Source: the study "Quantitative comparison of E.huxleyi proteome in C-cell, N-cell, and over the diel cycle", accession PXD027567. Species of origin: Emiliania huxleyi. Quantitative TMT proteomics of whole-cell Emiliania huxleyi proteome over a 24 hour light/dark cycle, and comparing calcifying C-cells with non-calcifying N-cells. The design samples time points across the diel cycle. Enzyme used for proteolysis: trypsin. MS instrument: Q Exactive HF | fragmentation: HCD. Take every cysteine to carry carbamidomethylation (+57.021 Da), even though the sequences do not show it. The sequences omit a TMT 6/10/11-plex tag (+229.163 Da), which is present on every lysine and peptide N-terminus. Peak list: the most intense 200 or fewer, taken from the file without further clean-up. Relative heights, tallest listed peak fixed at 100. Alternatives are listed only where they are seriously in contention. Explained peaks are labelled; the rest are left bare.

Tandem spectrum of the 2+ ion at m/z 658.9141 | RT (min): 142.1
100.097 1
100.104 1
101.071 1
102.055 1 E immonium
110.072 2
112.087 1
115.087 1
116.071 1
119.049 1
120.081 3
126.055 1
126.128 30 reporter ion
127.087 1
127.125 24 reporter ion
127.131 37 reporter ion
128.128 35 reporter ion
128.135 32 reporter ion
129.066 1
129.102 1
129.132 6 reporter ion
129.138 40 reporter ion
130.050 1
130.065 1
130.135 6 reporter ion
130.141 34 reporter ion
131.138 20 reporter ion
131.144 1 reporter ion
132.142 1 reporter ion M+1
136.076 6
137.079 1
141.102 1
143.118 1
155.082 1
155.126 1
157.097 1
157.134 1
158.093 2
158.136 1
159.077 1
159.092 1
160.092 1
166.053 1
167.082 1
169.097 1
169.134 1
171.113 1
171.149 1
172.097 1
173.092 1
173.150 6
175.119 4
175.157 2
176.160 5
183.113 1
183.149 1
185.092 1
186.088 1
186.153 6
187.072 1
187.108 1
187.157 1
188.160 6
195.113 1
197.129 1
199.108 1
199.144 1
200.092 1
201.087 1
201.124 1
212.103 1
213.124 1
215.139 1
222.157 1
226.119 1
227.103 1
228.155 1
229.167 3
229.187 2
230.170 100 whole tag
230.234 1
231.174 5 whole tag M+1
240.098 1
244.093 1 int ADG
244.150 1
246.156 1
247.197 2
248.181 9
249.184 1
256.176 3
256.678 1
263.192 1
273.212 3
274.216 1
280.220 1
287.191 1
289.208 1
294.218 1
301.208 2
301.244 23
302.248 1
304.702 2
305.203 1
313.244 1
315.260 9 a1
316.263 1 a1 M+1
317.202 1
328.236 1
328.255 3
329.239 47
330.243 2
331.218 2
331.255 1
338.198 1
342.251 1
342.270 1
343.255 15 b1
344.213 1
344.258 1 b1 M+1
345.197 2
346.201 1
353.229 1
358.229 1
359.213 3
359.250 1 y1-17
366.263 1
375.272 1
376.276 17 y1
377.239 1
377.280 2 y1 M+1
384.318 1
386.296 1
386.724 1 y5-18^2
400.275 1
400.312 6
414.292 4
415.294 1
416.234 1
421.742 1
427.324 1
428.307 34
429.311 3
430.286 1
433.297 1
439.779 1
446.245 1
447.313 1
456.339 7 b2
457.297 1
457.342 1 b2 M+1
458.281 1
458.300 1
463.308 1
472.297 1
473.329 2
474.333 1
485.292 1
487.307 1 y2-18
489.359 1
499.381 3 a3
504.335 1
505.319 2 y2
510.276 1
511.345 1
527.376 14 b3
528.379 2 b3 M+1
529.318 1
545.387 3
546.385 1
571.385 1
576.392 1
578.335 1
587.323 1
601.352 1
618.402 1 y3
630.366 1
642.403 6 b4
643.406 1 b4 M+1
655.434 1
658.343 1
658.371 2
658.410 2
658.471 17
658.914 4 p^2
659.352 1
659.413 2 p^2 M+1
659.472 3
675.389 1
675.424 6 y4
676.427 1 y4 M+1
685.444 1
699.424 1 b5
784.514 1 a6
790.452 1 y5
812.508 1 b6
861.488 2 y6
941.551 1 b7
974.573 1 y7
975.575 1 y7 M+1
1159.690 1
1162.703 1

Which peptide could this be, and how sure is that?
LLADGLEK
Match probability: 99%

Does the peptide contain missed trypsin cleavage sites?
No, none.

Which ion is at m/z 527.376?
Peak m/z 527.376 -> b3: the first 3 residues (LLA), charge 1+.

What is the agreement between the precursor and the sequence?
Theory gives m/z 658.9131; the error is then +1.5 ppm.

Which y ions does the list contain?
y1, y2, y3, y4, y5, y6 and y7.